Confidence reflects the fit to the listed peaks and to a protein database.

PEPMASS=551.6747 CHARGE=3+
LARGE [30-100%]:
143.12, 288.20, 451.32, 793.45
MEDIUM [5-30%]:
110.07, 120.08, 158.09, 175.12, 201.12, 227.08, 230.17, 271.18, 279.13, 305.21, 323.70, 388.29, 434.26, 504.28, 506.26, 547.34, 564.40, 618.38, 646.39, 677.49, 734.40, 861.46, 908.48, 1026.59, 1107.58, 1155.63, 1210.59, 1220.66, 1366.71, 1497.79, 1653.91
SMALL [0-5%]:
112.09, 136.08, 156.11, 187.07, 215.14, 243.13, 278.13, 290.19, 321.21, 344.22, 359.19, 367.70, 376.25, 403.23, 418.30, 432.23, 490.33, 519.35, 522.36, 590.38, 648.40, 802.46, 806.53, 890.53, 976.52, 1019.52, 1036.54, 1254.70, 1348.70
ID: K[+304.2071]GEDIELLK[+304.2071] - 0.85
Molecular formula: C62[13C]14H131N13[15N]4O22; Monoisotopic mass: 1652.0006 Da; Precursor mass error: +1.0 ppm; Matched intensity: 16%
Annotated peaks: 305.21: whole tag, 359.19: b(4)-17^2, 367.70: b(4)^2, 451.32: y(1), 490.33: b(2), 564.40: y(2), 677.49: y(3), 734.40: b(4), 806.53: y(4), 976.52: b(6)

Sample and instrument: The digest was prepared with trypsin. Spectra from Orbitrap Exploris 480. Where isotope peaks gave a fragment's charge, it was converted to its singly charged m/z.